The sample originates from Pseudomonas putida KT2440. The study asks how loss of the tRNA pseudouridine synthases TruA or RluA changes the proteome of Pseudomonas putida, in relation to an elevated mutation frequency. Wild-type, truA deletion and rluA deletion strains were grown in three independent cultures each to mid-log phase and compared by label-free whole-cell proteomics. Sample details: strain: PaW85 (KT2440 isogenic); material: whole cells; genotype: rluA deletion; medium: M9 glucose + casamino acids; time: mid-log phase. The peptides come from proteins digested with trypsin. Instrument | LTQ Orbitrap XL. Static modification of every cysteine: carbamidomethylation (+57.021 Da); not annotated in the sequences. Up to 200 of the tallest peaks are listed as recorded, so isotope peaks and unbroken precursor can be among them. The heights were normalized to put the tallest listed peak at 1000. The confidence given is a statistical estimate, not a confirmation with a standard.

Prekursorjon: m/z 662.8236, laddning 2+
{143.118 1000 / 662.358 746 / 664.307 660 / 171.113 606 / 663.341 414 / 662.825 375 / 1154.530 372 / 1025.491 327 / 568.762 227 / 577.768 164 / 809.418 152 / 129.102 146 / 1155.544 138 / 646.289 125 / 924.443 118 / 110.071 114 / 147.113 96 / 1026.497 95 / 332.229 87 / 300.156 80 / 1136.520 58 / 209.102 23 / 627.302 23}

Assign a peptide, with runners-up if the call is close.
1. AVETDFSQDGKK (99%)

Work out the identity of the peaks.
129.102 (y1-H2O); 143.118 (a2); 147.113 (y1); 171.113 (b2); 300.156 (b3); 332.229 (y3); 568.762 (y10-H2O++); 577.768 (y10++); 627.302 (y11++); 662.825 (prec++); 809.418 (y7); 924.443 (y8); 1025.491 (y9); 1026.497 (y9 iso1); 1136.520 (y10-H2O); 1154.530 (y10)

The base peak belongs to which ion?
m/z 143.118: a2, the first 2 residues (AV), charge 1+, minus CO.